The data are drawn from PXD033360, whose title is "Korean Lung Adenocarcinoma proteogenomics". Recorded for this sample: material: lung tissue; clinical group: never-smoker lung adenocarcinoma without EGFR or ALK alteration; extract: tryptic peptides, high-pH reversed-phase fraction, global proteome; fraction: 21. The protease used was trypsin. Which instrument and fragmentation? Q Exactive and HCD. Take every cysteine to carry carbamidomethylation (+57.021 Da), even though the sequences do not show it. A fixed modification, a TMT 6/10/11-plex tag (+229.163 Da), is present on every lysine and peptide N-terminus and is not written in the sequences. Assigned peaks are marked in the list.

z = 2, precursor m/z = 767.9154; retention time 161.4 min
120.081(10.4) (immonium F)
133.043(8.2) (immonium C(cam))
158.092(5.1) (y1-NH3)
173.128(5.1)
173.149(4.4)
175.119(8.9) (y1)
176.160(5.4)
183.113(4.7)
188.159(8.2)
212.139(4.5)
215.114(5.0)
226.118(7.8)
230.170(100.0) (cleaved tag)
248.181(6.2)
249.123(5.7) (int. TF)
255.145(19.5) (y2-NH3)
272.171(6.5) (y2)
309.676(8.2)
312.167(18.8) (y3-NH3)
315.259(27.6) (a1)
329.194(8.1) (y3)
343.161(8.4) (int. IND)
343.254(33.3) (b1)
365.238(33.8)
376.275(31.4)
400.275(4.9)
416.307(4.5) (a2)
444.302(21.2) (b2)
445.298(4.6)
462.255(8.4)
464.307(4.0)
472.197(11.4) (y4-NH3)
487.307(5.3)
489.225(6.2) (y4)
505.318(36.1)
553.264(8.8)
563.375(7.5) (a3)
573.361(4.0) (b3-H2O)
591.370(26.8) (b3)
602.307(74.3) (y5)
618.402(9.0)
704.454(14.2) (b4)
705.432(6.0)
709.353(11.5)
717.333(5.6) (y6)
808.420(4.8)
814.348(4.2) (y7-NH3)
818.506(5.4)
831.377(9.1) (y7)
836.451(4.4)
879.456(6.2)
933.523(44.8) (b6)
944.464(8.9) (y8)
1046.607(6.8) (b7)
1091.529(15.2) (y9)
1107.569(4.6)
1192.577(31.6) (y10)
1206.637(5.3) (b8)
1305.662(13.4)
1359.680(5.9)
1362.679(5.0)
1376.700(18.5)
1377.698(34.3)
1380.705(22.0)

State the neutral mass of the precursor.
With 1.00728 as the proton mass, (m/z − 1.00728) × 2 = 1533.816 Da.

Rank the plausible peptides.
LTFINDLCGPR
Certainty: firm, 99%
Lower-ranked matches: none close

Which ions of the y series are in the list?
y1, y2, y3, y4, y5, y6, y7, y8, y9 and y10.